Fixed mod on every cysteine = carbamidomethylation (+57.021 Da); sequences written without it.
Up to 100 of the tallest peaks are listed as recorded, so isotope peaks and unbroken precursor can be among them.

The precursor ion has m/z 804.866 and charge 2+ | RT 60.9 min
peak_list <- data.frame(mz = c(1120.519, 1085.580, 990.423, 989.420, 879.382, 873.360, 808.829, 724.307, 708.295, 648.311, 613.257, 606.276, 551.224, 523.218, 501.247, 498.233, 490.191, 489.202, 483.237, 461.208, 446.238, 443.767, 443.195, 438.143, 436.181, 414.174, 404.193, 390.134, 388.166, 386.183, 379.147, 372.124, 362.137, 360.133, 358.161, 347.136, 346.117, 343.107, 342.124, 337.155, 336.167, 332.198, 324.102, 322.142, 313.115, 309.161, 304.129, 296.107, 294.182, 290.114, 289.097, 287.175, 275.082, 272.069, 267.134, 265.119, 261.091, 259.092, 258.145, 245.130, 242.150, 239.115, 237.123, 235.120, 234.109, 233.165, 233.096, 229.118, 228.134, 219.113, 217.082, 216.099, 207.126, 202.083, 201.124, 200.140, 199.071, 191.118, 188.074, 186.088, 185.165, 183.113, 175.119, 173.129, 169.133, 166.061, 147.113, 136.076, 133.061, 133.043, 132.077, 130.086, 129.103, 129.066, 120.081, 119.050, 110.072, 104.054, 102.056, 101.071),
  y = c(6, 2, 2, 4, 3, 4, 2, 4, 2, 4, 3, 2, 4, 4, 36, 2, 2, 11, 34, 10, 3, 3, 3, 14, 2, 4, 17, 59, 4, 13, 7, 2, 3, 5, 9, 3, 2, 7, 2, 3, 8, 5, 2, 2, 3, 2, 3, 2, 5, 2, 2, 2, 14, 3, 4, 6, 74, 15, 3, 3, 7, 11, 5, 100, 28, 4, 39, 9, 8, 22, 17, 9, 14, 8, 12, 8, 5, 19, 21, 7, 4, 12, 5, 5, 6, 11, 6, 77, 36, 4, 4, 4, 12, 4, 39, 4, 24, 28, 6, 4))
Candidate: MEEVIQCAFPHTF
Probability correct: 99%
Also possible: none found
Chemical formula: C72H105N17O21S2; Calculated monoisotopic mass: 1607.7112 Da; Intensity explained: 40%; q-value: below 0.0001
Peak identities: 267.134 y2, 404.193 y3, 501.247 y4, 648.311 y5, 879.382 y7, 1120.519 y9, 261.091 b2, 390.134 b3, 489.202 b4, 386.183 y3-H2O, 483.237 y4-H2O, 372.124 b3-H2O, 233.096 a2, 362.137 a3, 461.208 a4, 336.167 int(PHT), 358.161 int(EEV), 360.133 int(QCA), 379.147 int(CAF), 101.071 imm. Q, 102.056 imm. E, 104.054 imm. M, 110.072 imm. H, 120.081 imm. F, 133.043 imm. C(cam)

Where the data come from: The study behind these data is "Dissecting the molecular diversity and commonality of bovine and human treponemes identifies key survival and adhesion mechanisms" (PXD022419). Cleavage enzyme: trypsin. Mass spectrometer: Q Exactive.